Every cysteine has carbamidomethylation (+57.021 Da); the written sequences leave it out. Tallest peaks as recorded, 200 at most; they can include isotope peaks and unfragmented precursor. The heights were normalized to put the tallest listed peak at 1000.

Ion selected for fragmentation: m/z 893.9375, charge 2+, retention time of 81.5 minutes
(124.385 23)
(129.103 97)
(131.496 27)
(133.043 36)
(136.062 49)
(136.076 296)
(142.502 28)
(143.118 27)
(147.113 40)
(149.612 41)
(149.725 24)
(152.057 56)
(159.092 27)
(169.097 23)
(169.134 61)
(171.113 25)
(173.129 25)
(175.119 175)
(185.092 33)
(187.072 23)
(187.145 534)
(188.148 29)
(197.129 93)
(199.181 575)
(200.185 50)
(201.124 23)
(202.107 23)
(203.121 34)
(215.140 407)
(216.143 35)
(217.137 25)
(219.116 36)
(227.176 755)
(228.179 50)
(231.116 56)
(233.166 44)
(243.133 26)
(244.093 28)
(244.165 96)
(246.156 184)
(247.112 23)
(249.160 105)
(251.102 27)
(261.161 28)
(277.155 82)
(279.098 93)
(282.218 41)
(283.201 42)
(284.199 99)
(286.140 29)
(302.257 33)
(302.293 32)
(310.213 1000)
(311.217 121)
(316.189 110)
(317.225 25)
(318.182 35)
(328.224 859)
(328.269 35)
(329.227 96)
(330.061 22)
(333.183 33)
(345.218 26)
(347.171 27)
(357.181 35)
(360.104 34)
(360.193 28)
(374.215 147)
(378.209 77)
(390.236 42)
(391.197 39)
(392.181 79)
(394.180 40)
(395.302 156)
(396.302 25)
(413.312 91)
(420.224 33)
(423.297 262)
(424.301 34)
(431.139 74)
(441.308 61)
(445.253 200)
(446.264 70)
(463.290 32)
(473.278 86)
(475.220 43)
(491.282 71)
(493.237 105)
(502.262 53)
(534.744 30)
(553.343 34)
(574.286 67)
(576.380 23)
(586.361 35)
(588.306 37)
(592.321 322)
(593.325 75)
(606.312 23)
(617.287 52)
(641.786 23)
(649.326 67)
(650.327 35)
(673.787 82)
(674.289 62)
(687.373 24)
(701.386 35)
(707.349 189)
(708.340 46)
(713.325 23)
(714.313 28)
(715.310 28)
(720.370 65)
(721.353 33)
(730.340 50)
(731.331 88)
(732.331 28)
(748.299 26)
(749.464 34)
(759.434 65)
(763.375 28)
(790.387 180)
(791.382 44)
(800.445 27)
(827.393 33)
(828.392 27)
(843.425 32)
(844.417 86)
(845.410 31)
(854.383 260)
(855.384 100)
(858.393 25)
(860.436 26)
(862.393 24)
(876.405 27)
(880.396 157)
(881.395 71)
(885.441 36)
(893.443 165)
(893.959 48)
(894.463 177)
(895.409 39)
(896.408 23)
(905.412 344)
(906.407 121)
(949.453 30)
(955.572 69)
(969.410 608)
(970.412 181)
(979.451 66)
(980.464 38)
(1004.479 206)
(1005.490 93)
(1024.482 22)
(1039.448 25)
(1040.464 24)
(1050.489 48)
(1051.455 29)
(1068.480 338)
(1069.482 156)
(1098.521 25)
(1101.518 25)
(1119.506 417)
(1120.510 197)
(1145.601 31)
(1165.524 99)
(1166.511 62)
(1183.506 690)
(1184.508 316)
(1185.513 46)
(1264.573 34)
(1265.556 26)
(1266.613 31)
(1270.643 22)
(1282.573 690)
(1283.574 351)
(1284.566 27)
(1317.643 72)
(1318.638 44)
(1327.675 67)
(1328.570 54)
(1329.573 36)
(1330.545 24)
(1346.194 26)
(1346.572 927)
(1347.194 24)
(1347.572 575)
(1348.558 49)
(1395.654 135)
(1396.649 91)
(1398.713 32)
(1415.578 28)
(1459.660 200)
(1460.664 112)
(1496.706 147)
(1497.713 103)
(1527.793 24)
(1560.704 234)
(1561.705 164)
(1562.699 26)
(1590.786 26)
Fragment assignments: 175.12 y1 | 246.16 y2 | 374.22 y3 | 445.25 y4 | 592.32 y5 | 707.35 y6 | 854.38 y7 | 969.41 y8 | 1068.48 y9 | 534.74 y9(2+) | 1183.51 y10 | 1346.57 y11 | 673.79 y11(2+) | 1459.66 y12 | 1560.70 y13 | 227.18 b2 | 328.22 b3 | 441.31 b4 | 790.39 y7-CH4SO | 905.41 y8-CH4SO | 1004.48 y9-CH4SO | 1051.46 y9-NH3 | 1119.51 y10-CH4SO | 1282.57 y11-CH4SO | 1328.57 y11-H2O | 641.79 y11-CH4SO(2+) | 1496.71 y13-CH4SO | 310.21 b3-H2O | 423.30 b4-H2O | 586.36 b5-H2O | 701.39 b6-H2O | 1395.65 b12-H2O | 199.18 a2 | 413.31 a4 | 187.15 internal LT-CO | 197.13 internal LT-H2O | 215.14 internal LT | 249.16 internal IY-CO | 251.10 internal YD-CO | 277.16 internal IY | 279.10 internal YD | 347.17 internal FAQ | 392.18 internal IYD | 136.08 immonium Y | 188.15 internal LT-CO 13C | 200.19 a2 13C | 216.14 internal LT 13C | 228.18 b2 13C | 311.22 b3-H2O 13C | 329.23 b3 13C | 424.30 b4-H2O 13C | 593.33 y5 13C | 674.29 y11(2+) 13C | 855.38 y7 13C | 906.41 y8-CH4SO 13C | 970.41 y8 13C | 1005.49 y9-CH4SO 13C | 1069.48 y9 13C | 1120.51 y10-CH4SO 13C | 1184.51 y10 13C | 1185.51 y10 13C2 | 1283.57 y11-CH4SO 13C | 1284.57 y11-CH4SO 13C2 | 1329.57 y11-H2O 13C | 1347.57 y11 13C | 1396.65 b12-H2O 13C | 1460.66 y12 13C | 1497.71 y13-CH4SO 13C | 1561.71 y13 13C | 1562.70 y13 13C2
ID: ILTIYDVDM[Oxidation]DFAQAR, probability 0.99
Modifications: oxidation on M9
Elemental formula: C79H123N19O26S
Error: -0.2 ppm
Cleavages seen: 13 of 14
Source protein: NADH dehydrogenase (Ubiquinone) (NDA, D7FPR2)
Residues: 38-52
Species: Ectocarpus siliculosus
Measured neutral mass: 1785.860 Da

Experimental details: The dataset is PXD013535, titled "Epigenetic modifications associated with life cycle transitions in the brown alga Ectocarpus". The material is from Ectocarpus siliculosus. Recorded for this sample: strain: Ec32; material: histones from isolated nuclei; extract: acid-extracted histones, SDS-PAGE gel band, protease digest. Digestion was done with trypsin. The fragmentation method was HCD, and the measurements were made on Q Exactive HF-X.